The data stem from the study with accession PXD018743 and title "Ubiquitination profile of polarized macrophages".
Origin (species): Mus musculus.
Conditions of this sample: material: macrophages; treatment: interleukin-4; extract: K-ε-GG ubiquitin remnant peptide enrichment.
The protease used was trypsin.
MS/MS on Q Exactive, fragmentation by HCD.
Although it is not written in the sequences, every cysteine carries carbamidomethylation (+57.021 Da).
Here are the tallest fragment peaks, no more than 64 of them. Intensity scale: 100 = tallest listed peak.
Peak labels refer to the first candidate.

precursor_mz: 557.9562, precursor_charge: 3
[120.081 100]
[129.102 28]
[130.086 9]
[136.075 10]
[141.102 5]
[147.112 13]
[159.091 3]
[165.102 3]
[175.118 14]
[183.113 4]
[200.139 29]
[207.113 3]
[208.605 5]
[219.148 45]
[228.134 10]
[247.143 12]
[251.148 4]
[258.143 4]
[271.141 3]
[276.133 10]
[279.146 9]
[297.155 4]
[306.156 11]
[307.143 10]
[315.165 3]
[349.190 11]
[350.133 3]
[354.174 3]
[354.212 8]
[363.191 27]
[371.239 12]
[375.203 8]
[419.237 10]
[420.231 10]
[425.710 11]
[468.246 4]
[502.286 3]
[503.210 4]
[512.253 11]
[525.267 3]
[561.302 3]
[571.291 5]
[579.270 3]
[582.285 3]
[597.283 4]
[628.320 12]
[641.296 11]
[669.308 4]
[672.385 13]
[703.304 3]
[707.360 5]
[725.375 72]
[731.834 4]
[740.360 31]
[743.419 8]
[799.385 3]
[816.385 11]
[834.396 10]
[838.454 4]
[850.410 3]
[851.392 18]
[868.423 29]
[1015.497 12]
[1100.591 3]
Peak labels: 147.112 [y1] | 307.143 [y2] | 420.231 [y3] | 279.146 [y4^2] | 628.320 [y5] | 725.375 [y6] | 363.191 [y6^2] | 838.454 [y7] | 834.396 [b6] | 129.102 [y1-H2O] | 130.086 [y1-NH3] | 354.174 [b2-H2O] | 468.246 [b3-NH3] | 582.285 [b4-H2O] | 816.385 [b6-H2O] | 251.148 [HL internal] | 306.156 [PAH internal] | 350.133 [DSF internal] | 419.237 [LPAH internal] | 579.270 [PAHLC internal] | 120.081 [Imm-F]
Proposed sequence: EK[+114.0429]LDSFLPAHLCK
Conf.: 99%
Close rivals: none found
Molecular formula: C74H118N20O22S | Calculated monoisotopic mass: 1670.8450 Da | Matched intensity: 47% | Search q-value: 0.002 | Organism: Mus musculus | Residues the ladder does not order: E1-F6